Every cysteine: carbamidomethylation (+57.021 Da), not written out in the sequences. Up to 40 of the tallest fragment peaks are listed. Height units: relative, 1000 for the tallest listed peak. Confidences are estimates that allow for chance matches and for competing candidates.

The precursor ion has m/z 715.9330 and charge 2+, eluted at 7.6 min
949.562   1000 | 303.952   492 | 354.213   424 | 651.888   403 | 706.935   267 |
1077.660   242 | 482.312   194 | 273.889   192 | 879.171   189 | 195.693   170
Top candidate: KPQKPIPRPQNK, good
Modified residues: none | Molecular formula: C64H111N21O16 | Cleavages seen: 3 of 11 | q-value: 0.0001 | Organism: Mus musculus | Residues the ladder does not order: P2-Q3, P5-K12
Interpreted peaks:
354.213	b_3
482.312	b_4
651.888	y_11²⁺
706.935	p-H2O²⁺
949.562	y_8
1077.660	y_9

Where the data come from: This sample is of Mus musculus origin. Peptides were generated by digestion with trypsin. Recorded with HCD fragmentation (instrument: Q Exactive HF).